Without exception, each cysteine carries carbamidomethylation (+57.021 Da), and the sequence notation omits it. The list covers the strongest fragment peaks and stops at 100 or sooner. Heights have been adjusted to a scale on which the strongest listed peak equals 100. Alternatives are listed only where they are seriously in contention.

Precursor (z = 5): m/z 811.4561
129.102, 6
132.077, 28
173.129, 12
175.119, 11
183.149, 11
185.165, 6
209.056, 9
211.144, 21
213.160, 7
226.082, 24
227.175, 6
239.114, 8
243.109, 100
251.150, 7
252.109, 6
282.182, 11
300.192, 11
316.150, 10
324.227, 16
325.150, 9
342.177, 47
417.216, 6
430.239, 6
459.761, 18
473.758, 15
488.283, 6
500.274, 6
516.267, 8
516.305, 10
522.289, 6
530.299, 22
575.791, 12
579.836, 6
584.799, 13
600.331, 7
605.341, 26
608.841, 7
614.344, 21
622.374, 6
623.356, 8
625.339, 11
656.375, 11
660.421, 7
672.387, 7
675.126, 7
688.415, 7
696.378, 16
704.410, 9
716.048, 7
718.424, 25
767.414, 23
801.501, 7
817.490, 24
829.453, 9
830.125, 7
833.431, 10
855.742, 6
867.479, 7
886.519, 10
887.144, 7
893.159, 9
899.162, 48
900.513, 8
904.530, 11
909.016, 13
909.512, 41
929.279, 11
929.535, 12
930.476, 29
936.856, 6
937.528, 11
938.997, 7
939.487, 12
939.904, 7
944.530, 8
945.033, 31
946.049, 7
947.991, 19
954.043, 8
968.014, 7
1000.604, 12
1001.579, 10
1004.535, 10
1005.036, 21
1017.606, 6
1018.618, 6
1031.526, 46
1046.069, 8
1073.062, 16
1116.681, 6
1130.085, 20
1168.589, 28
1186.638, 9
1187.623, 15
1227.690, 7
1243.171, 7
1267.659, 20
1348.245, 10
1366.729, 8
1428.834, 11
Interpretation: NQVPKEHLLVSIPLLINHLQAESIVVHTYAAHALER (secure, 99%)
Elemental formula: C184H298N52O51; Theoretical neutral mass: 4052.2324 Da; Precursor mass error: +2.9 ppm; Backbone bonds with an ion: 23 of 35; Source protein: Exportin-2 (CSE1L, P55060); Protein's organism: Homo sapiens; Precursor neutral mass: 4052.244 Da
Peak labels: 243.11 [b2+] | 899.16 [y24+++] | 342.18 [b3+] | 1031.53 [y9+] | 930.48 [y8+] | 1168.59 [y10+] | 605.34 [internal-PKEHL] | 718.42 [internal-PKEHLL] | 226.08 [b2-NH3+] | 767.41 [y7+] | 530.30 [b9++] | 211.14 [internal-IP] | 1005.04 [y18++ 13C] | 614.34 [b11-H2O++] | 1130.09 [y20++] | 1267.66 [y11+] | 947.99 [y17++] | 324.23 [internal-IPL] | 1073.06 [y19++] | 473.76 [b8++] | 584.80 [y10++] | 939.49 [y17-NH3++] | 929.54 [b25+++] | 575.79 [y10-H2O++] | 175.12 [y1+] | 282.18 [internal-LVS-H2O] | 625.34 [y5+] | 300.19 [internal-LVS] | 183.15 [internal-IP-CO] | 1004.54 [y18++] | 833.43 [b7+] | 1348.25 [y24++] | 325.15 [b3-NH3+] | 1186.64 [y21++] | 1366.73 [y12+] | 239.11 [internal-HT] | 623.36 [b11++] | 516.27 [y9++] | 939.00 [y17-H2O++] | 1243.17 [y22++] | 688.42 [internal-PLLINH] | 213.16 [internal-LV] | 1227.69 [b11-H2O+] | 251.15 [internal-HL] | 417.22 [b7++] | 579.84 [b10++] | 185.17 [internal-LV-CO] | 936.86 [y25+++] | 227.18 [internal-LL] | 488.28 [y4+] | 252.11 [internal-NH]

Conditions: Sampled organism(s): Homo sapiens. Sample conditions: clinical group: histologically normal; time: fetal; material: ovary; extract: basic reversed-phase peptide fractionation; method: basic reversed-phase fractionation, LTQ Orbitrap Elite; fraction: 03. Proteolysis: trypsin. Fragmentation type: HCD.